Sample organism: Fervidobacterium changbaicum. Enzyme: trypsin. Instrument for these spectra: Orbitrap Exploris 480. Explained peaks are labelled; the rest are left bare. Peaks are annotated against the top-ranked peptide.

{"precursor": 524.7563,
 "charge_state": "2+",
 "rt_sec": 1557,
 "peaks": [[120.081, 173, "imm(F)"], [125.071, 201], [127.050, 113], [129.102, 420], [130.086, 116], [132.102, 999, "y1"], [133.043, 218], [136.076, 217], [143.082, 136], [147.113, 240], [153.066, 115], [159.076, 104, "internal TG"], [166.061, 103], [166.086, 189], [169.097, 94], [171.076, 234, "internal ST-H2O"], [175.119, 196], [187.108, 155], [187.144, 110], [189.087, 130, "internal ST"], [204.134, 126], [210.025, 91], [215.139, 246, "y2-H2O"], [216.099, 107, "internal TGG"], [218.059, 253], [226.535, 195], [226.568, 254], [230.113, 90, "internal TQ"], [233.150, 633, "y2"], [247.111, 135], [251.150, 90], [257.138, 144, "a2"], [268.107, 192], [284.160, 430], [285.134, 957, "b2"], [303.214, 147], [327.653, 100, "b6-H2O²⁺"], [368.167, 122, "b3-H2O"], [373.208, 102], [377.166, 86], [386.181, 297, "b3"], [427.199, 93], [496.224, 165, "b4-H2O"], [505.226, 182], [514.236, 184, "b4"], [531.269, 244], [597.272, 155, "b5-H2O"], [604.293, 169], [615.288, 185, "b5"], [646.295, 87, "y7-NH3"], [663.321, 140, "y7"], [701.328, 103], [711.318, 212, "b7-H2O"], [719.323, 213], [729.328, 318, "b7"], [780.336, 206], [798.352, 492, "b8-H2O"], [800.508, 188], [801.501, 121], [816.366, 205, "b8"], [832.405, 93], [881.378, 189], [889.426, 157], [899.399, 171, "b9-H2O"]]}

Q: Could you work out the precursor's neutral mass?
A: The expression (m/z − 1.00728) × 2 evaluates to 1047.498 Da.

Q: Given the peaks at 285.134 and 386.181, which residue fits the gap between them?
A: The gap equals 101.047 and corresponds to threonine (T), which has a residue mass of 101.048.

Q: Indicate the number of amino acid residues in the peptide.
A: The peptide is 10 residues long.

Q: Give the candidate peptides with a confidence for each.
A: FHTQTGGSTL - 99%

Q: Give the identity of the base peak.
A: m/z 132.102 is labelled y1, which refers to the last residue (L), charge 1+.

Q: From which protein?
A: Methylmalonyl-CoA mutase (CBS1_07760, A0ABX5QT30), residues 322 to 331.